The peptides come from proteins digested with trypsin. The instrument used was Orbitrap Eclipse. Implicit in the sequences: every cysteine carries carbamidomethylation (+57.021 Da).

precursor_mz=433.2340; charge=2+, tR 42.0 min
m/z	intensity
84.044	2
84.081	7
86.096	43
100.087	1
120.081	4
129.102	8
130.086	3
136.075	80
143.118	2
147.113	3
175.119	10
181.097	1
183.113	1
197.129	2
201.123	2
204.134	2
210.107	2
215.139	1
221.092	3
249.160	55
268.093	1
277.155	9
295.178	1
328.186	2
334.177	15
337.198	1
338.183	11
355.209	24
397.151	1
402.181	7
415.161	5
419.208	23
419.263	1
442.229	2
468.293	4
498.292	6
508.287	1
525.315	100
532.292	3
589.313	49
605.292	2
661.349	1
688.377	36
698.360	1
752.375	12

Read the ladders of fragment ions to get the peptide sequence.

Precursor m/z 433.2340, charge 2+, neutral mass 864.453 Da.

y ladder from the C-terminus, baseline water + proton = 19.018:
y1 175.119: +156.101 = R
y3 419.208: +244.089 = a gap that may be D + E, or M(+15.99) + P (this step gives no order)
y4 532.292: +113.084 = L/I
y5 589.313: +57.021 = G
y6 752.375: +163.062 = Y
Delta mass, final y ion to intact peptide (MH+): 113.09 = L/I

b series from the N-terminal end, starting value H+ (1.007):
b2 277.155: +276.148 = a gap that may be L/I + Y (this step gives no order)
b3 334.177: +57.022 = G

Sequence with mass gaps: LYGL[244.089 Da]R. L = Leu or Ile.

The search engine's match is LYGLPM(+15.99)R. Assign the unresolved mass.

Gap 244.089 -> PM(+15.99) (244.088)
Its calculated mass is 864.453 Da, and the precursor gives 864.453.

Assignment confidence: very high, 99%
Ion assignments: 86.096 (immonium L/I); 136.075 (immonium Y); 175.119 (y1); 221.092 (int(YG)); 249.160 (a2); 277.155 (b2); 334.177 (b3); 355.209 (y3-CH4SO); 402.181 (y3-NH3); 419.208 (y3); 468.293 (y4-CH4SO); 525.315 (y5-CH4SO); 532.292 (y4); 589.313 (y5); 688.377 (y6-CH4SO); 752.375 (y6)